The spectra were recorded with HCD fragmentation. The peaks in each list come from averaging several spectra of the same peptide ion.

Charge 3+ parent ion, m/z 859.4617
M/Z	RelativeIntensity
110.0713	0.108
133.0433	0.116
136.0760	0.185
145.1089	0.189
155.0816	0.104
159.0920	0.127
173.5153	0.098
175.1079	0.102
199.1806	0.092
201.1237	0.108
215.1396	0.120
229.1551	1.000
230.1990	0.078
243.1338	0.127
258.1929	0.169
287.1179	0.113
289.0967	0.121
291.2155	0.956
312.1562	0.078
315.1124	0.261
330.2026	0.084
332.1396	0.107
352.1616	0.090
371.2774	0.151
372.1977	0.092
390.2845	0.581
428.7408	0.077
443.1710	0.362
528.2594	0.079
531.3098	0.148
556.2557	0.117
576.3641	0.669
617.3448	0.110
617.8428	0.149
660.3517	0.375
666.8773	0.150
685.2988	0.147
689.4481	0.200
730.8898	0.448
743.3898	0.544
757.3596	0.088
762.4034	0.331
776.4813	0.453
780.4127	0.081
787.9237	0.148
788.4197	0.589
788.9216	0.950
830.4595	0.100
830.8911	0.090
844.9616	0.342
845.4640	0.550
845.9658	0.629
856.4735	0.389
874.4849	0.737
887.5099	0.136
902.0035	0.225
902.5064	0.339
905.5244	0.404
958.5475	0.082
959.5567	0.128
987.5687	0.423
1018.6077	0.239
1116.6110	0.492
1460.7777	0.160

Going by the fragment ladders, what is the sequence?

Charge 3+ and m/z 859.4617 put the neutral mass of the precursor at 2575.363 Da.

y ladder as read from the C-terminus, with water plus a proton (19.018) as the base:
y1 291.2155: +272.1977 = K(+144.10)
y2 390.2845: +99.0690 = V
y3 576.3641: +186.0796 = W
y4 689.4481: +113.0840 = L/I
y5 776.4813: +87.0332 = S
y6 905.5244: +129.0431 = E
y7 1018.6077: +113.0833 = L/I
y? 1460.7777: +442.1700 = an open gap
Subtracting the last y ion from MH+: 1115.59 = an open gap

b ions in order from the N-terminus, measured from a proton (1.007):
b1 258.1929: +257.1856 = L/I with the terminal +144.10
b2 371.2774: +113.0845 = L/I
b? 531.3098: +160.0324 = a gap consistent with C + G
b? 660.3517: +129.0419 = E
b? 874.4849: +214.1332 = a gap consistent with L/I + T
b? 987.5687: +113.0838 = L/I
b? 1116.6110: +129.0423 = E

That gives [iTRAQ4plex]-LL[gap 160.0324]E[gap 214.1332]LE[gap 442.1700]LESLWVK[iTRAQ4plex]; these steps do not settle the rest. I and L are not distinguished.

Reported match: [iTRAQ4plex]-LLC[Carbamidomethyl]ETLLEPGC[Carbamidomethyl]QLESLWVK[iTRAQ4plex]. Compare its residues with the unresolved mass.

The gap of 160.0324 is C[Carbamidomethyl], calculated 160.031.
The gap of 214.1332 is TL, calculated 214.132.
The gap of 442.1700 is PGC[Carbamidomethyl]Q, calculated 442.163.
The peptide's calculated mass is 2575.363 Da.

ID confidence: firm
Ions assigned:
y1 291.2155
b6 874.4849
y3 576.3641
y2 390.2845
b5-H2O 743.3898
b8 1116.6110
y5 776.4813
y11++ 730.8898
b7 987.5687
y6 905.5244
b6-H2O 856.4735
b4 660.3517
internal PGC[Carbamidomethyl]Q 443.1710
internal PGC[Carbamidomethyl] 315.1124
y7 1018.6077
y4 689.4481
whole tag 145.1089
b1 258.1929
y11 1460.7777
b2 371.2774
b3 531.3098
internal PGC[Carbamidomethyl]QLE 685.2988
y6-H2O 887.5099
immonium W 159.0920
internal LE 243.1338
internal C[Carbamidomethyl]Q 289.0967
internal TL 215.1396
internal PGC[Carbamidomethyl]QL 556.2557
immonium C(cam) 133.0433
internal SL 201.1237
internal PG 155.0816
a1 230.1990